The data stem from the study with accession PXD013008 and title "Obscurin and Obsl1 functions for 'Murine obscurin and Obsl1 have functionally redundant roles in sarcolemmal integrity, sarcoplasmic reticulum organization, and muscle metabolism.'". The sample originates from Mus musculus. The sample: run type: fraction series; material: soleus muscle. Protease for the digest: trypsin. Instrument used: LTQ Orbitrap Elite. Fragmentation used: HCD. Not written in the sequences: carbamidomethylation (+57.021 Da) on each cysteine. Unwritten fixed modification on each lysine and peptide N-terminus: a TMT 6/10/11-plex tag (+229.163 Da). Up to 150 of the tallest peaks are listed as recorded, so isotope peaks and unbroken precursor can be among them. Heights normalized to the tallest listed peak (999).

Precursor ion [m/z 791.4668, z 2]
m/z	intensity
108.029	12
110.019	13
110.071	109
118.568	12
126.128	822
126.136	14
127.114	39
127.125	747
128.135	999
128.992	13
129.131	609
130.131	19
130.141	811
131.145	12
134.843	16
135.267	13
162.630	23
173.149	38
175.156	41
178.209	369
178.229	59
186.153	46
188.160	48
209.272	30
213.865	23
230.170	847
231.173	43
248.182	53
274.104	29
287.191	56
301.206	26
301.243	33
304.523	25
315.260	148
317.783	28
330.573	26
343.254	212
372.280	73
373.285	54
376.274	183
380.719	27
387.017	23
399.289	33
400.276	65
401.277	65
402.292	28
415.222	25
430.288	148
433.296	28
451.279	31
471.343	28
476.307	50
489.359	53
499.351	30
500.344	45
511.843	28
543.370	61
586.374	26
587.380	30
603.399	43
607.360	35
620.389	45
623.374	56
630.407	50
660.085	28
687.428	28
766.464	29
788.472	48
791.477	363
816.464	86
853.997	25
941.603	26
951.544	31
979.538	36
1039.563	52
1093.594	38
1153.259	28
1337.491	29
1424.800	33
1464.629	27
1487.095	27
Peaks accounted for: 376.274 = y1 +K, 489.359 = y2 +L, 603.399 = y3 +N, 766.464 = y4 +Y, 1039.563 = y7 +SGE, 343.254 = b1 +L, 430.288 = b2 +S, 543.370 = b3 +I, 630.407 = b4 +S, 687.428 = b5 +G, 816.464 = b6 +E, 979.538 = b7 +Y, 586.374 = y3-17, 315.260 = a1, 402.292 = a2, 788.472 = a6, 274.104 = SGE internal, 230.170 = tag ion, 126.128 = reporter ion, 126.136 = reporter ion, 127.125 = reporter ion, 128.135 = reporter ion, 129.131 = reporter ion, 130.131 = reporter ion, 130.141 = reporter ion, 131.145 = reporter ion, 231.173 = tag ion M+1
Match: LSISGEYNLK
P(correct): 0.99
Modifications: only the fixed ones
Matched intensity: 71%
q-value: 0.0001
Observed mass: 1580.919 Da
Stretches of unproven order: none